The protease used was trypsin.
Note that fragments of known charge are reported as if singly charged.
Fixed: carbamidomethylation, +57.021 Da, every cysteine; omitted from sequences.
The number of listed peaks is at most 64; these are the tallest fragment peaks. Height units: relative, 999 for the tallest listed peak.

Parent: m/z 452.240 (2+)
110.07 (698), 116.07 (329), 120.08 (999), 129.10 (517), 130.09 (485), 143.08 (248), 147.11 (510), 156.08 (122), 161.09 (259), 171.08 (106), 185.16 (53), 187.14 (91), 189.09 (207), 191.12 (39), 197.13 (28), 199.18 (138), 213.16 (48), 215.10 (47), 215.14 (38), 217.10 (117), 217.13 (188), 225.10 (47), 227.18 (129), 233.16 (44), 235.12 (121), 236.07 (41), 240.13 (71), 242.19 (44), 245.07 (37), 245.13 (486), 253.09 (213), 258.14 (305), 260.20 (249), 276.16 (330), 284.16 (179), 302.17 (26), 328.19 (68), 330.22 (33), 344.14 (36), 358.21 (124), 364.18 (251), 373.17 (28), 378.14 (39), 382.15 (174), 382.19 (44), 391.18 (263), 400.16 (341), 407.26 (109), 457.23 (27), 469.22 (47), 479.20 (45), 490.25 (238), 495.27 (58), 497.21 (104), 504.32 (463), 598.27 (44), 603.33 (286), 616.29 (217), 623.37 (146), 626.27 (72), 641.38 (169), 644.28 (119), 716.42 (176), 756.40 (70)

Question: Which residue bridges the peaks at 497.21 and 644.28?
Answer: Observed difference: 147.07. Matching residue: phenylalanine (F). Residue mass: 147.07.

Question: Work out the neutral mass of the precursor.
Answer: Taking the proton mass 1.00728 off the m/z and then multiplying by 2 gives 902.465 Da.

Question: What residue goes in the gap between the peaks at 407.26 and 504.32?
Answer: Observed 97.06, residue mass 97.05, matched to proline (P).

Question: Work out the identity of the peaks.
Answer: 147.11: y1 +K | 260.20: y2 +I | 407.26: y3 +F | 504.32: y4 +P | 641.38: y5 +H | 756.40: y6 +D | 400.16: b3 +FDH | 497.21: b4 +P | 644.28: b5 +F | 129.10: y1-H2O | 130.09: y1-NH3 | 242.19: y2-H2O | 382.15: b3-H2O | 479.20: b4-H2O | 626.27: b5-H2O | 469.22: a4 | 616.29: a5 | 217.13: internal PF-CO | 225.10: internal DH-CO | 235.12: internal HP | 245.13: internal PF | 253.09: internal DH | 358.21: internal PFI | 382.19: internal HPF | 495.27: internal HPFI | 110.07: immonium H | 120.08: immonium F

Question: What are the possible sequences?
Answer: FDHPFIK (confidence 99%)

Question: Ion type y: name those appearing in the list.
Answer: y1, y2, y3, y4, y5 and y6.

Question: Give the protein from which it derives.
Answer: 5'-deoxynucleotidase HDDC2 (LOC118272823, A0A2H1VYV3, Spodoptera frugiperda), residues 171 to 177.

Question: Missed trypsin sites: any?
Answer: None were missed.

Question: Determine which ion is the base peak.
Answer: Identity of m/z 120.08: immonium F - the immonium ion of phenylalanine.